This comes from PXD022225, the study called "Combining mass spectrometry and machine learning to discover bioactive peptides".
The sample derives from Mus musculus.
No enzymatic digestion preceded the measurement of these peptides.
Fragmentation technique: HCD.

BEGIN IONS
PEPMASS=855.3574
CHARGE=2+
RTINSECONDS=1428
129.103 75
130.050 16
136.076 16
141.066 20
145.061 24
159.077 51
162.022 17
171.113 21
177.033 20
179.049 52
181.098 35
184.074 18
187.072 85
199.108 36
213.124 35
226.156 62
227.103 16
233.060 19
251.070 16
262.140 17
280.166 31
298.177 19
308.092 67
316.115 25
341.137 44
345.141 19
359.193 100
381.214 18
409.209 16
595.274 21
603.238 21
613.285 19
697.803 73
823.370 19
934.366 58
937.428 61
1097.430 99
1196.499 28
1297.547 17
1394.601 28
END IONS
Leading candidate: GEEPTVYSDDEEPKD
Conf.: almost certain
Mods: none
Chemical formula: C71H104N16O33
Calculated monoisotopic mass: 1708.6952 Da
Error: +3.0 ppm
Organism: Mus musculus
Neutral mass: 1708.700 Da
Order taken from the database: G1-E2, S8-E12, K14-D15
Peak identities: {"136.076": "Imm-Y", "159.077": "a2", "171.113": "internal-PT-CO", "181.098": "internal-PT-H2O", "187.072": "b2", "199.108": "internal-PT", "226.156": "internal-PK", "227.103": "internal-EP", "262.140": "y2", "280.166": "internal-PTV-H2O", "298.177": "internal-PTV", "316.115": "b3", "359.193": "y3", "595.274": "b6-H2O", "613.285": "b6", "697.803": "y12 2+", "934.366": "y8", "1097.430": "y9", "1196.499": "y10", "1297.547": "y11", "1394.601": "y12"}